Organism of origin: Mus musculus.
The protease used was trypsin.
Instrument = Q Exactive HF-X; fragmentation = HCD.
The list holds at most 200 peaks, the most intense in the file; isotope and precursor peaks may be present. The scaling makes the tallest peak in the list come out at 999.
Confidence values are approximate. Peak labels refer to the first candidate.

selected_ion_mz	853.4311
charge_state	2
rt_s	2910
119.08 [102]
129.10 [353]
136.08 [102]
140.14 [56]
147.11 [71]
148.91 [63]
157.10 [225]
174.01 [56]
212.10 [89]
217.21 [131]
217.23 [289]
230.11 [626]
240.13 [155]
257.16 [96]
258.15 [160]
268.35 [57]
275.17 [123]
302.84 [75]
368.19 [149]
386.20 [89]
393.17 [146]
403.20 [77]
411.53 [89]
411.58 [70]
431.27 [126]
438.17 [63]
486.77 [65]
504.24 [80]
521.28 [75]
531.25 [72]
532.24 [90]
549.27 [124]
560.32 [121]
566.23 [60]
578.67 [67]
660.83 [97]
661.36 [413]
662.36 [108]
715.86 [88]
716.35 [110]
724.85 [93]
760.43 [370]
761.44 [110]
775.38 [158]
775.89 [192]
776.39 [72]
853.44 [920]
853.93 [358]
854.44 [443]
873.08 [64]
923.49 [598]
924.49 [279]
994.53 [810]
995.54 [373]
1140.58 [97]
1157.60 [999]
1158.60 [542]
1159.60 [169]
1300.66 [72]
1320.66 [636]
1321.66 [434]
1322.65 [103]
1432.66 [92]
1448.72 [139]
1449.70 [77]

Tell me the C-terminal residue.
K, that is, lysine.

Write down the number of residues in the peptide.
Peptide length = 14 residues.

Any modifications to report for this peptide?
No, there is none to report.

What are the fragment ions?
147.11 [y1 +K] | 275.17 [y2 +Q] | 431.27 [y3 +R] | 560.32 [y4 +E] | 661.36 [y5 +T] | 760.43 [y6 +V] | 923.49 [y7 +Y] | 994.53 [y8 +A] | 1157.60 [y9 +Y] | 1320.66 [y10 +Y] | 660.83 [y10^2] | 1448.72 [y11 +Q] | 724.85 [y11^2] | 775.38 [y12^2 +T] | 157.10 [b2 +GV] | 258.15 [b3 +T] | 386.20 [b4 +Q] | 549.27 [b5 +Y] | 716.35 [b12^2] | 257.16 [y2-H2O] | 1140.58 [y9-NH3] | 715.86 [y11-H2O^2] | 240.13 [b3-H2O] | 368.19 [b4-H2O] | 531.25 [b5-H2O] | 532.24 [b5-NH3] | 129.10 [a2] | 212.10 [internal TQ-H2O] | 230.11 [internal TQ] | 393.17 [internal TQY] | 136.08 [imm Y] | 662.36 [y5 M+1] | 761.44 [y6 M+1] | 775.89 [y12^2 M+1] | 776.39 [y12^2 M+2] | 924.49 [y7 M+1] | 995.54 [y8 M+1] | 1158.60 [y9 M+1] | 1159.60 [y9 M+2] | 1321.66 [y10 M+1]

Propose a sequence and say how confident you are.
GVTQYYAYVTERQK
Confidence: near certain

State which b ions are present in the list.
b2, b3, b4, b5 and b12.

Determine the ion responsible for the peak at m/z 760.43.
m/z 760.43 is labelled y6, which refers to the last 6 residues (VTERQK), charge 1+.